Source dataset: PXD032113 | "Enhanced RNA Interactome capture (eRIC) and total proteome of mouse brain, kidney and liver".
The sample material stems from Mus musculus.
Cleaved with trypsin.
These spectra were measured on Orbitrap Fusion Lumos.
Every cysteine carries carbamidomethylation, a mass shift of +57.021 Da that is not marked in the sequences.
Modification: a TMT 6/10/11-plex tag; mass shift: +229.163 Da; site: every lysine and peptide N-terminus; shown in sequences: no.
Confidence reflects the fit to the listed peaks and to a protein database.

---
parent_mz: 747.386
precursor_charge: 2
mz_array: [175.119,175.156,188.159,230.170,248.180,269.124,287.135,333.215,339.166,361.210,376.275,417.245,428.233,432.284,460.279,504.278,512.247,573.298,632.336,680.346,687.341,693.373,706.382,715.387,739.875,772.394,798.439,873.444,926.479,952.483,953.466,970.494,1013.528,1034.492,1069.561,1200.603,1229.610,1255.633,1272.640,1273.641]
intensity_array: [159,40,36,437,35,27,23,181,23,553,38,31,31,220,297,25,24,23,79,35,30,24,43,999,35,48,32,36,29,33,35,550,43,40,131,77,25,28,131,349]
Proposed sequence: MVPTGM[Oxidation]GASLER
Confidence: 99%
Chemical formula: C59[13C]4H109N16[15N]O20S2
Calculated monoisotopic mass: 1492.7581 Da
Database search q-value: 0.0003
What each peak is: y1+ (175.119), tag ion (230.170), y2-NH3+ (287.135), a1+ (333.215), b1+ (361.210), y3+ (417.245), a2+ (432.284), b2+ (460.279), y4+ (504.278), y6+ (632.336), parent-CH4SO++ (715.387), y8-CH4SO+ (772.394), b6-CH4SO+ (798.439), y9-CH4SO+ (873.444), y10-CH4SO+ (970.494), b9-CH4SO+ (1013.528), y10+ (1034.492), y11-CH4SO+ (1069.561)